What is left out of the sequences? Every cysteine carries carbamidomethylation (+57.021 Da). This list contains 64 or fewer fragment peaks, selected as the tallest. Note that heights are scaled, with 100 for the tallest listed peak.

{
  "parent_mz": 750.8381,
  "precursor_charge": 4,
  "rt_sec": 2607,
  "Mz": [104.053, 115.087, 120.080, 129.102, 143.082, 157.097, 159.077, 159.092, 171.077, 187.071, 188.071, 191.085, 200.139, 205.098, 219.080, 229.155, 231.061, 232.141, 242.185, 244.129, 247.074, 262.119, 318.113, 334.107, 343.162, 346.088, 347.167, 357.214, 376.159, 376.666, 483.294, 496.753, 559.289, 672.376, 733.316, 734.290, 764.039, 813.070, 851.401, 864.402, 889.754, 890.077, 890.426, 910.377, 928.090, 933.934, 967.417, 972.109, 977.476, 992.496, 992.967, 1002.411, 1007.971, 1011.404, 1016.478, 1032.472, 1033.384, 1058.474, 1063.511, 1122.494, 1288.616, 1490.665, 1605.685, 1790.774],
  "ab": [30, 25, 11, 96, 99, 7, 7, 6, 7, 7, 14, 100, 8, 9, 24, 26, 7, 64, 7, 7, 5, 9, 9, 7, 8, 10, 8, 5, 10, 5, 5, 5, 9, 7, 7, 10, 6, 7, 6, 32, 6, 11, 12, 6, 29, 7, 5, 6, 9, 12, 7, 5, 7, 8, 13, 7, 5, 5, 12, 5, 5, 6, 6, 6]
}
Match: SMDQDFGVVKEEISDDNARLPCFN[+0.9840]GR (uncertain)
Observed mass: 2999.323 Da
Identified fragments:
a2 191.085
y2 232.141
y7 864.402
imm M 104.053
y24(3+) 928.090
b2 219.080
imm F 120.080
y6-17 734.290
y6(2+) 376.159
y3 347.167
b3 334.107
y23(3+) 889.754
int VKE 357.214

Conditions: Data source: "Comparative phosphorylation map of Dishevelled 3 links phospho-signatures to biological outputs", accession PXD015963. The sample comes from Homo sapiens. Sample details: strain: HEK293T; material: cells, anti-FLAG immunoprecipitate (DVL3 gel band); genotype: FLAG-DVL3 overexpression; treatment: CK1ε co-expression; extract: TiO2 phosphopeptide enrichment. Proteolytic enzyme: trypsin. The peptide ions were fragmented by HCD; the mass spectrometer was LTQ Orbitrap Elite.